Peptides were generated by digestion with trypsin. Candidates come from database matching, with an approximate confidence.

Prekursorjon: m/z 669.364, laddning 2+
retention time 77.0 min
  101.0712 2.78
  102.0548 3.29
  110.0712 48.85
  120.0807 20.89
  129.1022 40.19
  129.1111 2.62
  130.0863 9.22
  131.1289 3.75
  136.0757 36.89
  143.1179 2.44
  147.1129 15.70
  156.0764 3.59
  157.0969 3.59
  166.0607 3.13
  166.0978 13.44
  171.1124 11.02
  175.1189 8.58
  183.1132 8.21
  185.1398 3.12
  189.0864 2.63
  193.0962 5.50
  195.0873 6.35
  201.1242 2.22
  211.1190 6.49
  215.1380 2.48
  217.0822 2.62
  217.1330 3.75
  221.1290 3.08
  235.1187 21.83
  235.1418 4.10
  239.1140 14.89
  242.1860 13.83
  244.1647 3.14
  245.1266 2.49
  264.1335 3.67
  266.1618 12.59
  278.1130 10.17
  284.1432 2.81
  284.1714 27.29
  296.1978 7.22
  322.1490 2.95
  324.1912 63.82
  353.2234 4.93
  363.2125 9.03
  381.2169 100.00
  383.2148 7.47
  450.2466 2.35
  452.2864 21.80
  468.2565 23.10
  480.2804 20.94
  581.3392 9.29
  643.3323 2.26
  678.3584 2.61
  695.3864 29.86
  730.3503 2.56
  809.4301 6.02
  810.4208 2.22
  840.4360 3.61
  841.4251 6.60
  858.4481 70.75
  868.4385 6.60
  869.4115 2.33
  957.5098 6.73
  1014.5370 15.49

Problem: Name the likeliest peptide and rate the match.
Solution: [Gln->pyro-Glu]-QVLGVYNISPHK
Confidence: almost certain, 99%
Lower-ranked matches: none in contention

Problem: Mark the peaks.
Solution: 101.0712 = imm(Q); 110.0712 = imm(H); 129.1022 = y1-H2O+; 130.0863 = y1-NH3+; 136.0757 = imm(Y); 143.1179 = internal LG-CO; 147.1129 = y1+; 157.0969 = internal GV; 171.1124 = internal LG; 183.1132 = a2+; 193.0962 = b2-H2O+; 201.1242 = internal IS; 235.1187 = internal PH; 266.1618 = y2-H2O+; 278.1130 = internal YN; 284.1714 = y2+; 296.1978 = a3+; 322.1490 = internal SPH; 324.1912 = b3+; 363.2125 = y3-H2O+; 381.2169 = b4+; 450.2466 = y4-H2O+; 452.2864 = a5+; 468.2565 = y4+; 480.2804 = b5+; 581.3392 = y5+; 678.3584 = y6-NH3+; 695.3864 = y6+; 840.4360 = y7-H2O+; 841.4251 = y7-NH3+; 858.4481 = y7+; 957.5098 = b9+; 1014.5370 = y9+